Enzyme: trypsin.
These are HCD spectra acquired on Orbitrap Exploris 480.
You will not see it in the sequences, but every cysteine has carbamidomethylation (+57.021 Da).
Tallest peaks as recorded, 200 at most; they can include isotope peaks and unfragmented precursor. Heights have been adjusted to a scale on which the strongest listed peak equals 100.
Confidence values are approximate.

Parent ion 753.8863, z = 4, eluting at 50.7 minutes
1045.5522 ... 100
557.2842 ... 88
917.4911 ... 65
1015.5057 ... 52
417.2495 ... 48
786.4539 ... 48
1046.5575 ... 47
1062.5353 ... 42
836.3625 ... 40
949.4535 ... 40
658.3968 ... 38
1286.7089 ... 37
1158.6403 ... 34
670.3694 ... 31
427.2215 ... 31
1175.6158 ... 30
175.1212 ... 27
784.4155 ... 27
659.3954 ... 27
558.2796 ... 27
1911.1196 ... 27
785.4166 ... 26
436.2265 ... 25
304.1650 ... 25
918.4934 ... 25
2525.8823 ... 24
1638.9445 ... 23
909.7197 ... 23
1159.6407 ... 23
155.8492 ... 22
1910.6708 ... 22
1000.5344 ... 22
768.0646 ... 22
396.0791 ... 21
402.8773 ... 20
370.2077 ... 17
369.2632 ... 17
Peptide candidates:
1. RSAGGQLNSSGPSASQLQQLQMQLQLER (0.99)
PTMs: none
Molecular formula: C123H210N42O44S
Monoisotopic mass: 3011.5207 Da
Precursor error: -1.5 ppm
Matched intensity: 65%
Cleavages seen: 14 of 27
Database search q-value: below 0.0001
Neutral mass: 3011.516 Da
Order not fixed by the main ion series: R1-Q6, S10-G11, P12-Q18, L24-Q25
Matched peaks:
175.1212: y1
304.1650: y2
417.2495: y3
427.2215: b9-H2O^2
436.2265: b9^2
557.2842: b6
658.3968: y5
659.3954: y5 M+1
670.3694: b7
784.4155: b8
785.4166: b8 M+1
786.4539: y6
917.4911: y7
918.4934: y7 M+1
1015.5057: b11
1045.5522: y8
1046.5575: y8 M+1
1158.6403: y9
1159.6407: y9 M+1
1286.7089: y10